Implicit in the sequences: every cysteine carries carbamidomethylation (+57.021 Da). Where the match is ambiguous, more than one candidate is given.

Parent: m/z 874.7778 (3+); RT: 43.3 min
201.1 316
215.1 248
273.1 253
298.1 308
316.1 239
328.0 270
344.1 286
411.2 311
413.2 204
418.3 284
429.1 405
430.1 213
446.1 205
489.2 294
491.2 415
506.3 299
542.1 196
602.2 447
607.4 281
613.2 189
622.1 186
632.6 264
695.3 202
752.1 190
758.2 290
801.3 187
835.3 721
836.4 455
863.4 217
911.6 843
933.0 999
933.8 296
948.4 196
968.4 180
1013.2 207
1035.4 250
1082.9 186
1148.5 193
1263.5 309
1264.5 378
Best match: SGQAFPGLPPYMLPMSLPMEALFK
Confidence: 90%
Molecular formula: C123H188N26O31S3 | Monoisotopic mass: 2621.3096 Da | Precursor error: +0.8 ppm | Bond coverage: 9 of 23 | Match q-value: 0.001 | Taxon: Drosophila melanogaster | Observed mass: 2621.312 Da | Residues the ladder does not order: S1-Q3, P6-L8, P9-L13, P14-M15, P18-M19, E20-K24
What each peak is: b3 (273.1), a4 (316.1), b4 (344.1), y7(2+) (418.3), b5 (491.2), y5 (607.4), y11(2+) (632.6), b8 (758.2), y7 (835.3), y7 iso1 (836.4), y16(2+) (933.0), y8 (948.4), y9 (1035.4), y10-H2O (1148.5), y11 (1263.5)

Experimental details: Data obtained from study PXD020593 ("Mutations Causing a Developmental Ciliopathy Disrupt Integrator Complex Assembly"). Species listed for the study: Drosophila melanogaster and Homo sapiens. Conditions of this sample: strain: S2. The proteins had been digested by trypsin. Analysis was carried out on Orbitrap Fusion. Fragments were measured at unit resolution, so match them within 0.5 m/z.